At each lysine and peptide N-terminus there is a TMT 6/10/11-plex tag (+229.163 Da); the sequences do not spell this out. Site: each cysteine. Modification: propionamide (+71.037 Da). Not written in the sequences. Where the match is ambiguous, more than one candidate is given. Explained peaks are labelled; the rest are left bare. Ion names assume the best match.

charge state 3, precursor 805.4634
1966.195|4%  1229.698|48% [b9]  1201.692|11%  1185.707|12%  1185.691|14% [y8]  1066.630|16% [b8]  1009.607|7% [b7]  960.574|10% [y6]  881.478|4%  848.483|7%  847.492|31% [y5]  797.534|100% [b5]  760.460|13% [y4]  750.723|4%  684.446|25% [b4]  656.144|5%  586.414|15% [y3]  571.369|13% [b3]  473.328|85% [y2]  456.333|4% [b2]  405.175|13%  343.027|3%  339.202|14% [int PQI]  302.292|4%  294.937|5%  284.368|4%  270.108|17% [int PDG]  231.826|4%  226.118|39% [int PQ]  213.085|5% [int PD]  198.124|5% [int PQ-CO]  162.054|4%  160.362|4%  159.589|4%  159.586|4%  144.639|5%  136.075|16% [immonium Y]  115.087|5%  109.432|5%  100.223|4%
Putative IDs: {"IIDLIPDGYPQISCLPK": "confident"}
Mods: only the fixed ones | Formula: C106[13C]8H186N22[15N]2O30S | Mass error: -0.5 ppm | Intensity explained: 81% | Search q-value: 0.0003 | Protein: Sodium/potassium-transporting ATPase subunit beta-3 (Atp1b3, P97370) | Position in protein: 178-194 | Residues whose order the peaks leave open: I1-I2, P6-D7, P10-Q11, P16-K17

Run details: Organism of origin: Mus musculus. Experimental condition: material: brain myelin; mixed conditions: wild type and FA2H knockout at 6, 13 and 17 months. The peptides come from proteins digested with trypsin. The measurements were made on LTQ Orbitrap Velos. Note that fragments of known charge are reported as if singly charged.